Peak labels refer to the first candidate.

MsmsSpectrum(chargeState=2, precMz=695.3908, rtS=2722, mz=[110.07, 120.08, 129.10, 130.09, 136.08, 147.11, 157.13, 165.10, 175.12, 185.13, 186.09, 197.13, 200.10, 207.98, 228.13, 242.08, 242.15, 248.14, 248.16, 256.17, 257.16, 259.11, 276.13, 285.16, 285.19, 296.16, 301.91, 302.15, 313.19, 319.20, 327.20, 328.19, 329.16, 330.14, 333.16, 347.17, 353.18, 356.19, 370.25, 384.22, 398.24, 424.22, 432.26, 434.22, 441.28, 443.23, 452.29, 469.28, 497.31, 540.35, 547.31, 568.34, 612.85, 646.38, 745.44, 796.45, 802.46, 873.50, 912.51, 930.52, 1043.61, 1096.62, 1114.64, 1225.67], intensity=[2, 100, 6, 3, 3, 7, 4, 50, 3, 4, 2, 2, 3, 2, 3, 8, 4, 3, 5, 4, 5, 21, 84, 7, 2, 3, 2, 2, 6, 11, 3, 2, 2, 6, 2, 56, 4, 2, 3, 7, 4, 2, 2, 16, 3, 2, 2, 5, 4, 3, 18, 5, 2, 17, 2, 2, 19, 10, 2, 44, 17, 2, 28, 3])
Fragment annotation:
| m/z | ion |
|---|---|
| 147.11 | y1+ |
| 319.20 | y3+ |
| 434.22 | y4+ |
| 547.31 | y5+ |
| 646.38 | y6+ |
| 745.44 | y7+ |
| 802.46 | y8+ |
| 873.50 | y9+ |
| 930.52 | y10+ |
| 1043.61 | y11+ |
| 1114.64 | y12+ |
| 276.13 | b2+ |
| 347.17 | b3+ |
| 129.10 | y1-H2O+ |
| 130.09 | y1-NH3+ |
| 912.51 | y10-H2O+ |
| 612.85 | y13-H2O++ |
| 259.11 | b2-NH3+ |
| 329.16 | b3-H2O+ |
| 330.14 | b3-NH3+ |
| 443.23 | b4-NH3+ |
| 248.14 | a2+ |
| 157.13 | int. AL-CO |
| 185.13 | int. AL |
| 200.10 | int. QA |
| 228.13 | int. AGV |
| 242.15 | int. ALG |
| 256.17 | int. GVV |
| 285.16 | int. GAGV |
| 313.19 | int. QAL |
| 327.20 | int. AGVV |
| 120.08 | Imm-F |
Leading candidate: FQALGAGVVIDATK
Match confidence: confident, 99%
Alternative assignments: none
Modifications: none; Explained intensity: 77%; Cleavages seen: 11 of 13; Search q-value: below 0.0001; Order not shown by the fragments: F1-Q2, A12-T13

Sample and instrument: Proteolytic enzyme: trypsin. The instrument was Q Exactive, and the fragmentation method was HCD.